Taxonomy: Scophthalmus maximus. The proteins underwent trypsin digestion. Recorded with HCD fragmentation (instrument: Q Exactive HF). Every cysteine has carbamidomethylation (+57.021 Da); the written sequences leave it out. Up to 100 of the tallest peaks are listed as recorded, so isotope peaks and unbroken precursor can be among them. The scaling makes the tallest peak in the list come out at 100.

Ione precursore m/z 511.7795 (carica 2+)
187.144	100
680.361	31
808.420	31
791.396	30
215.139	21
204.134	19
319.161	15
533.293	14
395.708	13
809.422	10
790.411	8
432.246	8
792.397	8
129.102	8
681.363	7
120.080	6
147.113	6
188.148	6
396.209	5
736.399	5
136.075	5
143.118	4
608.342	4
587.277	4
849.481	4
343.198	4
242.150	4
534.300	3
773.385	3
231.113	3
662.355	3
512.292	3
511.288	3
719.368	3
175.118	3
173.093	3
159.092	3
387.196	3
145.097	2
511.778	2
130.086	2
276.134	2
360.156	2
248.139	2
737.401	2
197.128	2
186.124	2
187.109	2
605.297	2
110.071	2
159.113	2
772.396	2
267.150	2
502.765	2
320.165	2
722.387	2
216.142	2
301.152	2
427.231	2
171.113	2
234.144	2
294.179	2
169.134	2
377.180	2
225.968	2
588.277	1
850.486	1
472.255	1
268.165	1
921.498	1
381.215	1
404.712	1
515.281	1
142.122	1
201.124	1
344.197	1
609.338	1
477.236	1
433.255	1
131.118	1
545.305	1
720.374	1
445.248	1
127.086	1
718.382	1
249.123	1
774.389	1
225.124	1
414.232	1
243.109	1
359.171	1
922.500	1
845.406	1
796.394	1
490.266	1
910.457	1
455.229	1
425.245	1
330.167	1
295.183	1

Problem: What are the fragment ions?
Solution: y1 (147.113) | y2 (204.134) | y3 (319.161) | y4 (432.246) | y5 (533.293) | y5(2+) (267.150) | y6 (680.361) | y7 (808.420) | y7(2+) (404.712) | y8 (921.498) | b2 (215.139) | b3 (343.198) | b4 (490.266) | y1-H2O (129.102) | y1-NH3 (130.086) | y2-H2O (186.124) | y2-NH3 (187.109) | y3-H2O (301.152) | y4-H2O (414.232) | y5-H2O (515.281) | y6-H2O (662.355) | y7-H2O (790.411) | y7-NH3 (791.396) | y7-H2O(2+) (395.708) | b2-H2O (197.128) | b4-H2O (472.255) | a2 (187.144) | parent(2+) (511.778) | int. FT-H2O (231.113) | int. LQ (242.150) | int. QF-CO (248.139) | int. FT (249.123) | int. QF (276.134) | int. TLD (330.167) | int. QFT-H2O (359.171) | int. QFT (377.180) | int. FTLD (477.236) | imm F (120.080) | a2+i (188.148) | b2+i (216.142) | y3+i (320.165) | b3+i (344.197) | y7-H2O(2+)+i (396.209) | y5+i (534.300) | y6+i (681.363) | y7-NH3+i (792.397) | y7+i (809.422) | y8+i (922.500)

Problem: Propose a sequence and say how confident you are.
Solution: TLQFTLDGK
Posterior probability: 0.99
Likely interfering peptide: ATIQNLFSK/2 at m/z 511.29, with b2 (173.093) | y2 (234.144) | y3 (381.215) | y5 (608.342) | y6 (736.399) | y7 (849.481)